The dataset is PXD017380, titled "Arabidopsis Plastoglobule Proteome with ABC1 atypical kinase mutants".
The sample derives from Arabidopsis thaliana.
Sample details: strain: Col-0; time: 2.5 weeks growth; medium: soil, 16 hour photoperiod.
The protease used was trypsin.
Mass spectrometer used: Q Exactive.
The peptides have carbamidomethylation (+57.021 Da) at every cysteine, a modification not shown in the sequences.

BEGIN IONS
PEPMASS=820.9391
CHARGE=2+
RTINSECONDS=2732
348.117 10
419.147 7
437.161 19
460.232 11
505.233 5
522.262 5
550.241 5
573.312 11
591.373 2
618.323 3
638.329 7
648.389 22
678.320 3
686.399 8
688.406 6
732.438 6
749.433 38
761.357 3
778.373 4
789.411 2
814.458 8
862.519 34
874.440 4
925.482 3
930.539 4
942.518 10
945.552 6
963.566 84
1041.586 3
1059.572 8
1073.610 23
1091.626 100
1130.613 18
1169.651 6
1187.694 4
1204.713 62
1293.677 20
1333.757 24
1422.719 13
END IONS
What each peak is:
- 648.389: y5
- 678.320: b6
- 749.433: y6
- 761.357: b7-H2O
- 862.519: y7
- 874.440: b8-H2O
- 945.552: y8-H2O
- 963.566: y8
- 1073.610: y9-H2O
- 1091.626: y9
- 1187.694: y10-NH3
- 1204.713: y10
- 1333.757: y11
Call: SGYELQTLTGW(kyn)LLR [0.85]
Mods: oxidation to kynurenine on W11; Elemental formula: C74H117N19O23; Share of listed intensity explained: 66%; Bonds covered: 7 of 13; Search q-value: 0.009